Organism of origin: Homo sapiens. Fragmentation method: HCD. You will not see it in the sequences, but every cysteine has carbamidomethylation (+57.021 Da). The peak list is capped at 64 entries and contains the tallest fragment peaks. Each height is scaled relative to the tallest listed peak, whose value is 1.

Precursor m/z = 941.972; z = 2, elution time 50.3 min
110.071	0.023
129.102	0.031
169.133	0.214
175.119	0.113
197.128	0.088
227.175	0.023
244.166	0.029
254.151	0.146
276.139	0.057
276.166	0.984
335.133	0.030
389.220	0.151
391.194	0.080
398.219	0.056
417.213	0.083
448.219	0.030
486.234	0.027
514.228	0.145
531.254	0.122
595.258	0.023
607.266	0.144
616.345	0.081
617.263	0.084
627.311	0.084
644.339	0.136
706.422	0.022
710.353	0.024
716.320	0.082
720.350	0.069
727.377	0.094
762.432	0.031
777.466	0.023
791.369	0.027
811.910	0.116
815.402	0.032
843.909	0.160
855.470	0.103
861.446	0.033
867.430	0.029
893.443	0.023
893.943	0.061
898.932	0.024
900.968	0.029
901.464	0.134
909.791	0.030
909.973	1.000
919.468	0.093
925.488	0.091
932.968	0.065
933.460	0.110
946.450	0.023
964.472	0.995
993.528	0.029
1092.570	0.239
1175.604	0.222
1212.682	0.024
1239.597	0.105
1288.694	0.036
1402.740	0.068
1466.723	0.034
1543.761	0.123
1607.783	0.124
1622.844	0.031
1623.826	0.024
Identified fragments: 175.119 y1 | 276.166 y2 | 391.194 y3 | 607.266 y5 | 720.350 y6 | 964.472 y8 | 1092.570 y9 | 1239.597 y10 | 1466.723 y12 | 815.402 y13^2 | 843.909 y14^2 | 893.443 y15^2 | 197.128 b2 | 254.151 b3 | 417.213 b4 | 531.254 b5 | 644.339 b6 | 791.369 b7 | 919.468 b8 | 1607.783 b14 | 1175.604 y10-CH4SO | 1288.694 y11-CH4SO | 811.910 y14-CH4SO^2 | 861.446 y15-CH4SO^2 | 514.228 b5-NH3 | 627.311 b6-NH3 | 727.377 b7-CH4SO | 855.470 b8-CH4SO | 901.464 b8-H2O | 1212.682 b11-CH4SO | 169.133 a2 | 389.220 a4 | 616.345 a6 | 909.973 p-CH4SO^2 | 932.968 p-H2O^2 | 933.460 p-NH3^2 | 276.139 M[+15.9949]K internal | 335.133 GYN internal | 448.219 GYNL internal
Call: PVGYNLM[+15.9949]KPFLSEDTR
Match probability: 99%
Also possible: nothing close
Modifications: oxidation on M7
Calculated monoisotopic mass: 1881.9295 Da
Species: Homo sapiens
Order not shown by the fragments: P9-F10, S12-E13